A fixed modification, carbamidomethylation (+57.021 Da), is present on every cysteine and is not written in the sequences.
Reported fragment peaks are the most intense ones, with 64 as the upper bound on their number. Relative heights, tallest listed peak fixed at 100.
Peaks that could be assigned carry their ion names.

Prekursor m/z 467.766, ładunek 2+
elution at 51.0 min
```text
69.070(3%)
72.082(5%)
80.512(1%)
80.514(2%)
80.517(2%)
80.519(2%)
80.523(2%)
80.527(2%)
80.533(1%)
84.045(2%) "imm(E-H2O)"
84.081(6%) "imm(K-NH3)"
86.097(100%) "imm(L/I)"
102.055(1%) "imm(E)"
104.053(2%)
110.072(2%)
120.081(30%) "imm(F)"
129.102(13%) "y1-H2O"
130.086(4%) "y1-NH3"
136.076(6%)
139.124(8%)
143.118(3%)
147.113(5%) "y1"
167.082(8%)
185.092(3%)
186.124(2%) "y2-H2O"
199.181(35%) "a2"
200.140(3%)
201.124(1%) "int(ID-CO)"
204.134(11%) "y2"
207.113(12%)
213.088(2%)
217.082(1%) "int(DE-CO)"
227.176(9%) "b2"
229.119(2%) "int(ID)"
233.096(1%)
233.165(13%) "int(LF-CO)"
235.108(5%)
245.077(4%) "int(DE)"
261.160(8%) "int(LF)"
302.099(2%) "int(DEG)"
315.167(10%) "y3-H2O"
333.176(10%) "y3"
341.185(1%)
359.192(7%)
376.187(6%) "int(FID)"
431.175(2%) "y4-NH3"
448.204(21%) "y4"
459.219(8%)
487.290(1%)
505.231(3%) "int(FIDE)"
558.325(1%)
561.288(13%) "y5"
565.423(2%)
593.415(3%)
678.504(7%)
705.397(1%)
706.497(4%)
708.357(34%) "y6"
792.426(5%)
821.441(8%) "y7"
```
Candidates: {"ILFIDEGK": "confident, 99%"}
PTMs: none; Elemental formula: C44H71N9O13; Intensity explained: 76%; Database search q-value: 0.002; Observed mass: 933.517 Da
Probably co-isolated: EMSFISFAKPDK, charge 3, m/z 467.24; its peaks: y3 359.192, y4 487.290, y5 558.325, y6 705.397, y7 792.426

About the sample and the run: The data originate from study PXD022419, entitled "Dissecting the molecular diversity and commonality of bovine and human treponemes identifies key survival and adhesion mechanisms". Recorded for this sample: organism: Treponema phagedenis; material: cell pellet. Cleaved with trypsin. The mass spectrometer used for acquisition was Q Exactive.